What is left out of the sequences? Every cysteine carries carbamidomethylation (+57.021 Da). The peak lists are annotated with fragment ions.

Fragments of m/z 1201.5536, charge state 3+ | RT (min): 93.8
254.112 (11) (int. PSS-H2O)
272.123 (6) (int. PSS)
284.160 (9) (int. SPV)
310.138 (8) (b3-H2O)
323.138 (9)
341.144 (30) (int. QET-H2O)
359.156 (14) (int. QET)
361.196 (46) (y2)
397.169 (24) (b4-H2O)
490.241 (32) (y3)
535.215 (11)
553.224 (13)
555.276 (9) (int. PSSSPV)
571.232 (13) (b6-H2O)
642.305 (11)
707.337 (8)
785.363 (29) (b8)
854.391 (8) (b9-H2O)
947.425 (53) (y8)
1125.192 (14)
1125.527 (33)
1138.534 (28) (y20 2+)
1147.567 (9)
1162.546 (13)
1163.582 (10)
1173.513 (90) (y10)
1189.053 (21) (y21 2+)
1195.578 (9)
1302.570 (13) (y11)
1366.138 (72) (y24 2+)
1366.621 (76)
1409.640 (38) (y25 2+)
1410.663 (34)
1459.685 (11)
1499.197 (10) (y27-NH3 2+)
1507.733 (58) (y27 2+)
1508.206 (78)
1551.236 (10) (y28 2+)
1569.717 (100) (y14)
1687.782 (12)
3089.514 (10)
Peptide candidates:
#1 ETPSSSPVSPQETPQHESKPGLEPEPSSADEWR [highly likely, 90%]
Mods: none; Monoisotopic mass: 3601.6445 Da; Bond coverage: 12 of 32; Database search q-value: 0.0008; Neutral mass: 3601.639 Da

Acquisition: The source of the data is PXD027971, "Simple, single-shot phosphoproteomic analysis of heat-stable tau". Species listed for the study: Macaca mulatta and Rattus norvegicus. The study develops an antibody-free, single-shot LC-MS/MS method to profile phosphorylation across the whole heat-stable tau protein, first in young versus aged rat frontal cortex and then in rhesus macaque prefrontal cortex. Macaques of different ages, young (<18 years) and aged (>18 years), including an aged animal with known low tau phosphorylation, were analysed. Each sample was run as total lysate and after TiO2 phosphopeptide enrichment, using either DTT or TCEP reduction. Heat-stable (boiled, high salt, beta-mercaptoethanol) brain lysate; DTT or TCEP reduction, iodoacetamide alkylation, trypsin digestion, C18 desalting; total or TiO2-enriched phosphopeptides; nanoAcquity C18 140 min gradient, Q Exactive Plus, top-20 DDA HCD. Sample conditions: material: dorsolateral prefrontal cortex; time: 19.5 years of age; age group: aged, low tau phosphorylation; extract: heat-stable fraction, total lysate (unenriched). Digested with trypsin.